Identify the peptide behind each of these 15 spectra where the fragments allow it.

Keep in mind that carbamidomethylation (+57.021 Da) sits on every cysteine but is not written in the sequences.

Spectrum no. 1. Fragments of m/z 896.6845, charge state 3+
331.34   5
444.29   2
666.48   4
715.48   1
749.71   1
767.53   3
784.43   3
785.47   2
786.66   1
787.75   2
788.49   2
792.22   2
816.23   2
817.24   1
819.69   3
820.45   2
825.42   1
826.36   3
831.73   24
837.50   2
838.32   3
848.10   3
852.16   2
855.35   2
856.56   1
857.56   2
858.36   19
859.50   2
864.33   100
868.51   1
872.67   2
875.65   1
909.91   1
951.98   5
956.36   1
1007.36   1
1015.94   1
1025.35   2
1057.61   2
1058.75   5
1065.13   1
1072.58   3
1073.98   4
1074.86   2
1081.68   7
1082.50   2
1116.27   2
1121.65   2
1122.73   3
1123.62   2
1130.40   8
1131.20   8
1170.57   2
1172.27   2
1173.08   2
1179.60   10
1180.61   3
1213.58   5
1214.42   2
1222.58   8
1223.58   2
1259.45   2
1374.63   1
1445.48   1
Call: GGDVES[+79.9663]GKS[+79.9663]EHADSDSDTFYIPSK
Confidence: high
Also possible: GGDVES[+79.9663]GKSEHADS[+79.9663]DSDTFYIPSK (very low)
The peaks do not settle the modification site.
Explained intensity: 47%
Precursor neutral mass: 2687.032 Da
Order not shown by the fragments: G1-I21, P22-K24
Matched peaks (best match):
331.34   5 [y3]
444.29   2 [?]
666.48   4 [b13-H3PO4 2+]
715.48   1 [?]
749.71   1 [?]
767.53   3 [b15-H3PO4 2+]
784.43   3 [?]
785.47   2 [?]
786.66   1 [?]
787.75   2 [?]
788.49   2 [?]
792.22   2 [?]
816.23   2 [?]
817.24   1 [?]
819.69   3 [?]
820.45   2 [?]
825.42   1 [?]
826.36   3 [?]
831.73   24 [?]
837.50   2 [?]
838.32   3 [?]
848.10   3 [?]
852.16   2 [?]
855.35   2 [?]
856.56   1 [?]
857.56   2 [?]
858.36   19 [?]
859.50   2 [?]
864.33   100 [p-H3PO4 3+]
868.51   1 [?]
872.67   2 [?]
875.65   1 [?]
909.91   1 [?]
951.98   5 [?]
956.36   1 [?]
1007.36   1 [?]
1015.94   1 [?]
1025.35   2 [?]
1057.61   2 [?]
1058.75   5 [?]
1065.13   1 [?]
1072.58   3 [?]
1073.98   4 [b20-H3PO4 2+]
1074.86   2 [?]
1081.68   7 [?]
1082.50   2 [?]
1116.27   2 [?]
1121.65   2 [?]
1122.73   3 [?]
1123.62   2 [?]
1130.40   8 [b21-H3PO4 2+]
1131.20   8 [?]
1170.57   2 [?]
1172.27   2 [?]
1173.08   2 [?]
1179.60   10 [b21 2+]
1180.61   3 [?]
1213.58   5 [?]
1214.42   2 [?]
1222.58   8 [b23-H3PO4 2+]
1223.58   2 [?]
1259.45   2 [?]
1374.63   1 [?]
1445.48   1 [?]

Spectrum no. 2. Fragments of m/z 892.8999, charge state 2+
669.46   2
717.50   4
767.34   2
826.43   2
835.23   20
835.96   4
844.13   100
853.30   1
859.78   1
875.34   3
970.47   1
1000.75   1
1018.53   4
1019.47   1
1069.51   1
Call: RKS[+79.9663]LSDGEDNVNNTR
Confidence: very low
Also possible: RKSLS[+79.9663]DGEDNVNNTR (very low)
The peaks do not settle the modification site.
Precursor neutral mass: 1783.785 Da
Matched peaks (best match):
669.46   2 [b6-H3PO4]
717.50   4 [y6]
767.34   2 [b6]
826.43   2 [?]
835.23   20 [?]
835.96   4 [?]
844.13   100 [p-H3PO4 2+]
853.30   1 [?]
859.78   1 [?]
875.34   3 [?]
970.47   1 [b9-H3PO4]
1000.75   1 [?]
1018.53   4 [y9]
1019.47   1 [y9 isotope]
1069.51   1 [?]

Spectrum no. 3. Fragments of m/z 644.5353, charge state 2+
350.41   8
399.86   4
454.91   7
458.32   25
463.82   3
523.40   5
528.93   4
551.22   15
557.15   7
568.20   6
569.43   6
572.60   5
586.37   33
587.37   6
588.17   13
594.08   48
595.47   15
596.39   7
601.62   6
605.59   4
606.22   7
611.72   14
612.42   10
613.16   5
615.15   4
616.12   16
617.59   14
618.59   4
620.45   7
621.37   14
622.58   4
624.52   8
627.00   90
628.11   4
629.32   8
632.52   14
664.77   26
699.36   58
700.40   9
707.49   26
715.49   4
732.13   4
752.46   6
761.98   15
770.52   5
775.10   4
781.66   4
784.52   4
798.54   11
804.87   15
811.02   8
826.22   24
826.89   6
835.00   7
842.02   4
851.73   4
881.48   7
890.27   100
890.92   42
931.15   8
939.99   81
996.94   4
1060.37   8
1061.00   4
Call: unidentified
Precursor neutral mass: 1287.056 Da

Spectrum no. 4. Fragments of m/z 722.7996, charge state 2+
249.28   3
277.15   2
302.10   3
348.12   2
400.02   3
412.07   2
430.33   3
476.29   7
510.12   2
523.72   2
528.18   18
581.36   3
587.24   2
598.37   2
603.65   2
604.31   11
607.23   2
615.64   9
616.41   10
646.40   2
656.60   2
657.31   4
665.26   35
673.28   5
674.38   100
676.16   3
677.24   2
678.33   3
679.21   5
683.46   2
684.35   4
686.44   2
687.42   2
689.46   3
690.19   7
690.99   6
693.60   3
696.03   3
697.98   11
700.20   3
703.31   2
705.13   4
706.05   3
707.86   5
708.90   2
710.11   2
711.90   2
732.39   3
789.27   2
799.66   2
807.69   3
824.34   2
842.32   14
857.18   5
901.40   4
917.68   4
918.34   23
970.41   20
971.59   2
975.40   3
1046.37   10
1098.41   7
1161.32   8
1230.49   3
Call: none found
Precursor neutral mass: 1443.585 Da

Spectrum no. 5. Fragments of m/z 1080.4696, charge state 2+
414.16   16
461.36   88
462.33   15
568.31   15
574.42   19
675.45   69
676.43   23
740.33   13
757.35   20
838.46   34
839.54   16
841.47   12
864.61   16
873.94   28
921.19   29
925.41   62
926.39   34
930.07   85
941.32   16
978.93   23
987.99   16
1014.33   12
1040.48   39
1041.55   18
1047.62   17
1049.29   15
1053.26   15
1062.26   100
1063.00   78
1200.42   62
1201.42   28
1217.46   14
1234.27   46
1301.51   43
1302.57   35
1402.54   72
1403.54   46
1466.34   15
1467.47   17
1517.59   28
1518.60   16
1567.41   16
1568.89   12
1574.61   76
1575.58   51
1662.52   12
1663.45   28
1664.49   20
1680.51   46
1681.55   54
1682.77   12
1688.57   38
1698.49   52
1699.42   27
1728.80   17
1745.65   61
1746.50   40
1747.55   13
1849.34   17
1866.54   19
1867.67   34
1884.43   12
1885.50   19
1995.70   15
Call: none found
Precursor neutral mass: 2158.925 Da

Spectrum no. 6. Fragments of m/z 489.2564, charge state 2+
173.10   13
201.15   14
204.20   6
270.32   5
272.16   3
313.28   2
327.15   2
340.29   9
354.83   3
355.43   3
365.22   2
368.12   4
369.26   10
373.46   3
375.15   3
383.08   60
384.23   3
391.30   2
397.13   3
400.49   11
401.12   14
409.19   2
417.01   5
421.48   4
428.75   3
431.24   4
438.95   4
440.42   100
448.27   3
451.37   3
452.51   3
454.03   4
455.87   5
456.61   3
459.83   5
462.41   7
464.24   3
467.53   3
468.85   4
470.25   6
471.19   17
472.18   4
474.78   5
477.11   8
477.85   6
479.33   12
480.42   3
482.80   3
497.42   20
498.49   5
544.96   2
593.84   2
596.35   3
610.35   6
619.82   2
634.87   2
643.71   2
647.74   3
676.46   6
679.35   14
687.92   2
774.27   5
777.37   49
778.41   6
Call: SLS[+79.9663]IPPVGK
Confidence: high
Explained intensity: 65%
Precursor neutral mass: 976.498 Da
Order not shown by the fragments: S1-L2, P6-V7, G8-K9
Matched peaks:
173.10   13 [a2]
201.15   14 [b2]
204.20   6 [y2]
270.32   5 [b3-H3PO4]
272.16   3 [?]
313.28   2 [?]
327.15   2 [?]
340.29   9 [a3 or y7-H3PO4 2+]
354.83   3 [?]
355.43   3 [?]
365.22   2 [?]
368.12   4 [b3]
369.26   10 [?]
373.46   3 [?]
375.15   3 [?]
383.08   60 [b4-H3PO4]
384.23   3 [b4-H3PO4 isotope]
391.30   2 [?]
397.13   3 [?]
400.49   11 [y4]
401.12   14 [?]
409.19   2 [?]
417.01   5 [?]
421.48   4 [?]
428.75   3 [?]
431.24   4 [?]
438.95   4 [?]
440.42   100 [p-H3PO4 2+]
448.27   3 [?]
451.37   3 [?]
452.51   3 [?]
454.03   4 [?]
455.87   5 [?]
456.61   3 [?]
459.83   5 [?]
462.41   7 [?]
464.24   3 [?]
467.53   3 [?]
468.85   4 [?]
470.25   6 [?]
471.19   17 [?]
472.18   4 [?]
474.78   5 [?]
477.11   8 [?]
477.85   6 [?]
479.33   12 [y5-H2O]
480.42   3 [?]
482.80   3 [?]
497.42   20 [y5]
498.49   5 [y5 isotope]
544.96   2 [?]
593.84   2 [?]
596.35   3 [?]
610.35   6 [y6]
619.82   2 [?]
634.87   2 [?]
643.71   2 [?]
647.74   3 [?]
676.46   6 [b7-H3PO4]
679.35   14 [y7-H3PO4]
687.92   2 [?]
774.27   5 [b7]
777.37   49 [y7]
778.41   6 [y7 isotope]

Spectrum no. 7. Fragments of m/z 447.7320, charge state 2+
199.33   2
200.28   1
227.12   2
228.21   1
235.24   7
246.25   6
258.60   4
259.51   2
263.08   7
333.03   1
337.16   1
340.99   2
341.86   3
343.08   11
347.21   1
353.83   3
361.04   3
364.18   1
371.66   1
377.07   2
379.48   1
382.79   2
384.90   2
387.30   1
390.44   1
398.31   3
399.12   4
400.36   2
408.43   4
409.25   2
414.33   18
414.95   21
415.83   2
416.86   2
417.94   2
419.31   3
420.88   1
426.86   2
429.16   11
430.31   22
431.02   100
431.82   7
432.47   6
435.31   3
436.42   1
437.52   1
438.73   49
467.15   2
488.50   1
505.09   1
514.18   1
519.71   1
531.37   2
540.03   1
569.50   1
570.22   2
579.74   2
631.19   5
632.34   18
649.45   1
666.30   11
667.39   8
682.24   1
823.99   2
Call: DFTVADVK
Confidence: high
Explained intensity: 32%
Precursor neutral mass: 893.449 Da
Order not shown by the fragments: D1-F2, V4-A5, V7-K8
Matched peaks:
199.33   2 [?]
200.28   1 [?]
227.12   2 [?]
228.21   1 [?]
235.24   7 [a2]
246.25   6 [y2]
258.60   4 [?]
259.51   2 [?]
263.08   7 [b2]
333.03   1 [?]
337.16   1 [?]
340.99   2 [?]
341.86   3 [?]
343.08   11 [y3-H2O]
347.21   1 [?]
353.83   3 [?]
361.04   3 [y3]
364.18   1 [?]
371.66   1 [?]
377.07   2 [?]
379.48   1 [?]
382.79   2 [?]
384.90   2 [?]
387.30   1 [?]
390.44   1 [?]
398.31   3 [?]
399.12   4 [?]
400.36   2 [?]
408.43   4 [?]
409.25   2 [?]
414.33   18 [y4-H2O]
414.95   21 [?]
415.83   2 [?]
416.86   2 [?]
417.94   2 [?]
419.31   3 [?]
420.88   1 [?]
426.86   2 [?]
429.16   11 [?]
430.31   22 [?]
431.02   100 [?]
431.82   7 [?]
432.47   6 [?]
435.31   3 [?]
436.42   1 [?]
437.52   1 [?]
438.73   49 [p-H2O 2+]
467.15   2 [?]
488.50   1 [?]
505.09   1 [?]
514.18   1 [?]
519.71   1 [?]
531.37   2 [y5]
540.03   1 [?]
569.50   1 [?]
570.22   2 [?]
579.74   2 [?]
631.19   5 [b6-H2O]
632.34   18 [y6]
649.45   1 [?]
666.30   11 [?]
667.39   8 [?]
682.24   1 [?]
823.99   2 [?]

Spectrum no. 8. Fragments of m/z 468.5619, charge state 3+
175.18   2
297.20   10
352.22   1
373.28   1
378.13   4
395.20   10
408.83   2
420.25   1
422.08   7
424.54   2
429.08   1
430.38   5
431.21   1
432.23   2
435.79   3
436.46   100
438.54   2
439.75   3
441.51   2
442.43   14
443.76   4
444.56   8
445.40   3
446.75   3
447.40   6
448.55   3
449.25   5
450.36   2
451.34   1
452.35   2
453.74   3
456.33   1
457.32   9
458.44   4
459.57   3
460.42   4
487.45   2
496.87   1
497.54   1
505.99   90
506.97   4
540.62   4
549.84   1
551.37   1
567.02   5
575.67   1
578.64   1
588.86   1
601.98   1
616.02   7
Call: none found
Precursor neutral mass: 1402.664 Da

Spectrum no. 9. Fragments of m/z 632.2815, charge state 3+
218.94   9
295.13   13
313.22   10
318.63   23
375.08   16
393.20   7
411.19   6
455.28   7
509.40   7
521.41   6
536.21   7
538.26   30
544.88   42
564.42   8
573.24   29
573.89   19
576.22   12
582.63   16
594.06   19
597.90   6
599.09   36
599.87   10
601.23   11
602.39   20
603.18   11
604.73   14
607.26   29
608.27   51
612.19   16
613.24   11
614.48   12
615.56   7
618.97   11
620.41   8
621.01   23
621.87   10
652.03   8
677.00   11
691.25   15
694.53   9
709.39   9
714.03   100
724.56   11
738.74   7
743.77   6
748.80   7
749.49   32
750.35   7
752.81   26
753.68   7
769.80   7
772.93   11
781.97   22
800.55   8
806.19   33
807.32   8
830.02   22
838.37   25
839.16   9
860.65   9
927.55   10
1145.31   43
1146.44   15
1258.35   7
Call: AFLDEDDPNQLPQS[+79.9663]PK as its M+1 isotope
Confidence: high
Explained intensity: 46%
Precursor neutral mass: 1893.823 Da (M+1 peak)
Order not shown by the fragments: A1-F2, P8-N9, P12-Q13, S14-K16
Matched peaks:
218.94   9 [b2]
295.13   13 [?]
313.22   10 [y3-H3PO4]
318.63   23 [y5 2+]
375.08   16 [y6 2+]
393.20   7 [y3-H2O]
411.19   6 [y3]
455.28   7 [?]
509.40   7 [b9 2+]
521.41   6 [?]
536.21   7 [?]
538.26   30 [y5-H3PO4]
544.88   42 [y9 2+]
564.42   8 [b10-H2O 2+]
573.24   29 [b10 2+]
573.89   19 [?]
576.22   12 [b5]
582.63   16 [?]
594.06   19 [?]
597.90   6 [?]
599.09   36 [p-H3PO4 3+]
599.87   10 [?]
601.23   11 [?]
602.39   20 [y10 2+]
603.18   11 [?]
604.73   14 [?]
607.26   29 [?]
608.27   51 [?]
612.19   16 [?]
613.24   11 [?]
614.48   12 [?]
615.56   7 [?]
618.97   11 [?]
620.41   8 [?]
621.01   23 [?]
621.87   10 [?]
652.03   8 [?]
677.00   11 [?]
691.25   15 [b6]
694.53   9 [?]
709.39   9 [?]
714.03   100 [?]
724.56   11 [y12 2+]
738.74   7 [?]
743.77   6 [?]
748.80   7 [?]
749.49   32 [y6]
750.35   7 [y6 isotope]
752.81   26 [?]
753.68   7 [?]
769.80   7 [?]
772.93   11 [y13-H2O 2+]
781.97   22 [y13 2+]
800.55   8 [?]
806.19   33 [b7]
807.32   8 [b7 isotope]
830.02   22 [?]
838.37   25 [y14 2+]
839.16   9 [?]
860.65   9 [?]
927.55   10 [?]
1145.31   43 [b10]
1146.44   15 [b10 isotope]
1258.35   7 [b11]

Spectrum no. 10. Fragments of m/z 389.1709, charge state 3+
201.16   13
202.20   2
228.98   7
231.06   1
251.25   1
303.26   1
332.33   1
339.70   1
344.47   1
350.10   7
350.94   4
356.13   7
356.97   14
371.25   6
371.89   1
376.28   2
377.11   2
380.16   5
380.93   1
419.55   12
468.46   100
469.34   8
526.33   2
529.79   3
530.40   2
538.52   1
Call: unassigned
Precursor neutral mass: 1164.491 Da

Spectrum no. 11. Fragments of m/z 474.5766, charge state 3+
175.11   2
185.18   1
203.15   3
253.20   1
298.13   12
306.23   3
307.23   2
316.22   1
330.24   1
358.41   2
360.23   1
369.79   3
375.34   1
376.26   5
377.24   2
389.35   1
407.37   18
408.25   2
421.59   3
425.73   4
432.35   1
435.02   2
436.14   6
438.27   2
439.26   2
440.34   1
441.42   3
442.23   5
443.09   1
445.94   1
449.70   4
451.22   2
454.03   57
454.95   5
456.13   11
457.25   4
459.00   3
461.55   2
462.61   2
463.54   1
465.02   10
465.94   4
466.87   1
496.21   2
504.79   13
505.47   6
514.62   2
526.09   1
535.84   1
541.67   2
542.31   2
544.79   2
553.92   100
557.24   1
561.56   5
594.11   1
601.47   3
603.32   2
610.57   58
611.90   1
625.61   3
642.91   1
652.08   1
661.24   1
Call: TTLPERPLS[+79.9663]ATR
Confidence: moderate
Also possible: TTLPERPLSAT[+79.9663]R (very low)
The peaks do not settle the modification site.
Precursor neutral mass: 1420.708 Da
Matched peaks (best match):
175.11   2 [?]
185.18   1 [?]
203.15   3 [b2]
253.20   1 [?]
298.13   12 [b3-H2O]
306.23   3 [?]
307.23   2 [?]
316.22   1 [?]
330.24   1 [?]
358.41   2 [?]
360.23   1 [?]
369.79   3 [?]
375.34   1 [?]
376.26   5 [?]
377.24   2 [?]
389.35   1 [?]
407.37   18 [y10 3+]
408.25   2 [?]
421.59   3 [?]
425.73   4 [?]
432.35   1 [?]
435.02   2 [?]
436.14   6 [?]
438.27   2 [?]
439.26   2 [?]
440.34   1 [?]
441.42   3 [?]
442.23   5 [?]
443.09   1 [?]
445.94   1 [?]
449.70   4 [?]
451.22   2 [?]
454.03   57 [?]
454.95   5 [?]
456.13   11 [y8-H3PO4 2+]
457.25   4 [?]
459.00   3 [?]
461.55   2 [?]
462.61   2 [?]
463.54   1 [?]
465.02   10 [?]
465.94   4 [?]
466.87   1 [?]
496.21   2 [?]
504.79   13 [y9-H3PO4 2+]
505.47   6 [?]
514.62   2 [?]
526.09   1 [?]
535.84   1 [?]
541.67   2 [?]
542.31   2 [?]
544.79   2 [?]
553.92   100 [y9 2+]
557.24   1 [?]
561.56   5 [y10-H3PO4 2+]
594.11   1 [?]
601.47   3 [?]
603.32   2 [?]
610.57   58 [y10 2+]
611.90   1 [?]
625.61   3 [?]
642.91   1 [?]
652.08   1 [?]
661.24   1 [?]

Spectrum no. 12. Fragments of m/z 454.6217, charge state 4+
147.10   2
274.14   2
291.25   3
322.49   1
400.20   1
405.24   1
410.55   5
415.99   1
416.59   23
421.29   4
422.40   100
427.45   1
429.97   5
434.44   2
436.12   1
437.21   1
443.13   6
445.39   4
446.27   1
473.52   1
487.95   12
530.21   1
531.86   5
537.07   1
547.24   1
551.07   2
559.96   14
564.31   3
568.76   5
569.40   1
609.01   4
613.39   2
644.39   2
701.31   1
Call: unidentified
Precursor neutral mass: 1814.458 Da

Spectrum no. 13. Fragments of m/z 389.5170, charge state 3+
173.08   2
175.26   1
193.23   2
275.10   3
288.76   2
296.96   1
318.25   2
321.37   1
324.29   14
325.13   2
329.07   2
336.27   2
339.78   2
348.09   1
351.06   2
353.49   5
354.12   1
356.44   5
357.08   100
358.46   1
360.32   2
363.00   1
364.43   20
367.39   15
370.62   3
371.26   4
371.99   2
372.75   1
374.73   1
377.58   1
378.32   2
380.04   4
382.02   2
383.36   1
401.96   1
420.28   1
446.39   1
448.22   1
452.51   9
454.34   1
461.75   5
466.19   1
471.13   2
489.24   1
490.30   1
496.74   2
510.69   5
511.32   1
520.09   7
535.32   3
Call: unidentified
Precursor neutral mass: 1165.529 Da

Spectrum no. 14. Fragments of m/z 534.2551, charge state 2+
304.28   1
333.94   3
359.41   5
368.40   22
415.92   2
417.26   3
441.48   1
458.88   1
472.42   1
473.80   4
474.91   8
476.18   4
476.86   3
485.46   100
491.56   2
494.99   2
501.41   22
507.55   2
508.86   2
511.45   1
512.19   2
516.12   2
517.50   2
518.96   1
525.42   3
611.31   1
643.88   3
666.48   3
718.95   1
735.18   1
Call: SFS[+79.9663]HGLALR
Confidence: high
Explained intensity: 68%
Taxon: Arabidopsis thaliana
Precursor neutral mass: 1066.496 Da
Order not shown by the fragments: S1-F2, H4-L6, A7-R9
Matched peaks:
304.28   1 [b3-H3PO4]
333.94   3 [y6 2+]
359.41   5 [y3]
368.40   22 [y7-H3PO4 2+]
415.92   2 [?]
417.26   3 [y7 2+]
441.48   1 [?]
458.88   1 [?]
472.42   1 [?]
473.80   4 [?]
474.91   8 [?]
476.18   4 [?]
476.86   3 [?]
485.46   100 [p-H3PO4 2+]
491.56   2 [?]
494.99   2 [?]
501.41   22 [?]
507.55   2 [?]
508.86   2 [?]
511.45   1 [?]
512.19   2 [?]
516.12   2 [?]
517.50   2 [?]
518.96   1 [?]
525.42   3 [p-H2O 2+]
611.31   1 [?]
643.88   3 [?]
666.48   3 [y6]
718.95   1 [?]
735.18   1 [?]

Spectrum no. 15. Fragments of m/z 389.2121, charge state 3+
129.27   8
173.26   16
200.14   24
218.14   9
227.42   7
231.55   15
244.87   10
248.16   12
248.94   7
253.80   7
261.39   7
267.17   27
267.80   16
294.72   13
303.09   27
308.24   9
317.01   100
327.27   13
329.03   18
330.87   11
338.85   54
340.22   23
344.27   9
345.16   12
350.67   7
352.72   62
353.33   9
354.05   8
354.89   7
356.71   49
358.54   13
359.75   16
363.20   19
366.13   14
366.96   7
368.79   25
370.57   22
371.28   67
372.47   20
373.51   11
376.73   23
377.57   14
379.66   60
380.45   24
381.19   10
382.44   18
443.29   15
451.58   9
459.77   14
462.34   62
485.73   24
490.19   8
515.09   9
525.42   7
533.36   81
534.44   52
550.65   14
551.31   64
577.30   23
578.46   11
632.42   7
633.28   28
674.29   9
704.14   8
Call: VHAPEVAVDTK
Confidence: high
Explained intensity: 29%
Precursor neutral mass: 1164.614 Da
Order not shown by the fragments: V1-A3, T10-K11
Matched peaks:
129.27   8 [?]
173.26   16 [?]
200.14   24 [?]
218.14   9 [?]
227.42   7 [?]
231.55   15 [?]
244.87   10 [?]
248.16   12 [y2]
248.94   7 [?]
253.80   7 [?]
261.39   7 [?]
267.17   27 [y5 2+]
267.80   16 [?]
294.72   13 [?]
303.09   27 [?]
308.24   9 [b3]
317.01   100 [y6 2+]
327.27   13 [?]
329.03   18 [?]
330.87   11 [?]
338.85   54 [?]
340.22   23 [?]
344.27   9 [?]
345.16   12 [?]
350.67   7 [?]
352.72   62 [b7 2+]
353.33   9 [?]
354.05   8 [?]
354.89   7 [?]
356.71   49 [?]
358.54   13 [?]
359.75   16 [?]
363.20   19 [y3]
366.13   14 [?]
366.96   7 [?]
368.79   25 [?]
370.57   22 [?]
371.28   67 [?]
372.47   20 [?]
373.51   11 [?]
376.73   23 [?]
377.57   14 [?]
379.66   60 [?]
380.45   24 [?]
381.19   10 [y7 2+]
382.44   18 [?]
443.29   15 [?]
451.58   9 [?]
459.77   14 [b9 2+]
462.34   62 [y4]
485.73   24 [?]
490.19   8 [?]
515.09   9 [?]
525.42   7 [?]
533.36   81 [y5]
534.44   52 [?]
550.65   14 [?]
551.31   64 [?]
577.30   23 [?]
578.46   11 [?]
632.42   7 [y6]
633.28   28 [?]
674.29   9 [?]
704.14   8 [?]

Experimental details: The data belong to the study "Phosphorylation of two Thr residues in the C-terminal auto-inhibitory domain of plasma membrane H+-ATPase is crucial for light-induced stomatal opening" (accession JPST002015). The biological material was derived from Arabidopsis thaliana. The study asks how blue light activates the plasma membrane H+-ATPase in Arabidopsis guard cells. Guard cell protoplasts pre-illuminated with red light were given a blue light pulse and sampled before and at timepoints after the pulse for phosphoproteome analysis. Site-directed mutants of AHA1 phosphosites were used to test function. Proteins were subjected to digestion with trypsin. The mass spectrometer was LTQ Orbitrap. Fragment masses are of low resolution, good to about 0.5 m/z.